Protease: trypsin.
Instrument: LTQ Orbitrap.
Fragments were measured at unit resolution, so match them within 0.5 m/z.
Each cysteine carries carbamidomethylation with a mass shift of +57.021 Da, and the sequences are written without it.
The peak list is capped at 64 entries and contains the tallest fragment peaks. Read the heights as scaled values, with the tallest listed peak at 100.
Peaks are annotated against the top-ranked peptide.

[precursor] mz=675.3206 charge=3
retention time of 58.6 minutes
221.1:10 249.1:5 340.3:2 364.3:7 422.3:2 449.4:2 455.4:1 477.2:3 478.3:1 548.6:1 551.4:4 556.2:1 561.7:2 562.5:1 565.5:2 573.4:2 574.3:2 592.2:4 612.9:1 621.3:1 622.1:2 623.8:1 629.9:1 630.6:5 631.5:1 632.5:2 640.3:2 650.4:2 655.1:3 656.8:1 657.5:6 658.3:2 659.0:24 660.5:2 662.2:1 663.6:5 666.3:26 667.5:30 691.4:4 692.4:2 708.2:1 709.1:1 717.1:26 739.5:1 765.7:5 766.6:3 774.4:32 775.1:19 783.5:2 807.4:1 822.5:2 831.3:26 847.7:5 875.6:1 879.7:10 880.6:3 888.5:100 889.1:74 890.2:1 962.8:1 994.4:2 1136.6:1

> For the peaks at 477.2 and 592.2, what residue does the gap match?
A gap of 115.0 fits aspartate (D), residue mass 115.0.

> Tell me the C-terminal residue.
K (lysine).

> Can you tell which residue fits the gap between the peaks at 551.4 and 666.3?
The gap equals 114.9 and corresponds to aspartate (D), which has a residue mass of 115.0.

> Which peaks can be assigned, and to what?
551.4: y5
666.3: y6
667.5: y12²⁺
717.1: y13²⁺
774.4: y14²⁺
831.3: y15²⁺
888.5: y16²⁺
249.1: b2
364.3: b3
477.2: b4
592.2: b5
691.4: b6
630.6: b11²⁺
574.3: b5-H2O
221.1: a2
879.7: y8 or y16-H2O²⁺
478.3: b4+i
692.4: b6+i

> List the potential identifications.
TFDIDVPNKDNVDETSSK
Certainty: 0.99
Alternative assignments: none

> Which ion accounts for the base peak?
At m/z 888.5: y16²⁺, corresponding to the last 16 residues (DIDVPNKDNVDETSSK), charge 2+.

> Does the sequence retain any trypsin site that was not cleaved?
1; cleavage was missed after K9.